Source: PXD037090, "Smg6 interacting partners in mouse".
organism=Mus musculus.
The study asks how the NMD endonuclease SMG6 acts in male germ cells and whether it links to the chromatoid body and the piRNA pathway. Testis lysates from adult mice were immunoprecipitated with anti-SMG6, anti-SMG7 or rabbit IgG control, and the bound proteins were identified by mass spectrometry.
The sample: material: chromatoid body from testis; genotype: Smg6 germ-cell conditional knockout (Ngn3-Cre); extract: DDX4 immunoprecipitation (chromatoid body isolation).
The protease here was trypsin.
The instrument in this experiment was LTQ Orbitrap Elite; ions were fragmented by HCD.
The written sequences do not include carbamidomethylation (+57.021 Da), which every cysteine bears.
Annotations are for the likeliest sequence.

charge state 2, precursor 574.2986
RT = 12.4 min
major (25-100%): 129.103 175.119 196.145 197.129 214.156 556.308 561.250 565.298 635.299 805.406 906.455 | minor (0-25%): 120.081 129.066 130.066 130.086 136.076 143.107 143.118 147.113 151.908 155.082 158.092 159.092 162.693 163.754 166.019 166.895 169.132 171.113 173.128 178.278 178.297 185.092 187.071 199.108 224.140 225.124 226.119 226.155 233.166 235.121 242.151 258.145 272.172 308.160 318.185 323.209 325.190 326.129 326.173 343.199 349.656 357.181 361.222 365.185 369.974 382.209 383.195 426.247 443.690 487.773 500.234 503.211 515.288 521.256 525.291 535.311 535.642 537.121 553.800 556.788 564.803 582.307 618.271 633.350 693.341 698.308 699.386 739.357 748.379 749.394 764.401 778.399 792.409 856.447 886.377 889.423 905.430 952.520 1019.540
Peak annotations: 175.119 = y1 +R; 361.222 = y3 +SV; 521.256 = y4 +C; 635.299 = y5 +N; 748.379 = y6 +L; 805.406 = y7 +G; 906.455 = y8 +T; 1019.540 = y9 +L; 242.151 = b2 +QL; 343.199 = b3 +T; 158.092 = y1-NH3; 618.271 = y5-NH3; 889.423 = y8-NH3; 224.140 = b2-H2O; 225.124 = b2-NH3; 325.190 = b3-H2O; 326.173 = b3-NH3; 382.209 = b4-H2O; 383.195 = b4-NH3; 214.156 = a2; 565.298 = p-H2O++; 143.118 = int GL-CO; 171.113 = int GL
Interpretation: QLTGLNCSVR
Certainty: very high
Formula: C46H82N16O16S; Monoisotopic mass: 1146.5815 Da; Bonds covered: 8 of 9; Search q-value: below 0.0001; Protein: Nuclear pore complex protein Nup50 (Nup50l, Q3V2K7); Species: Mus musculus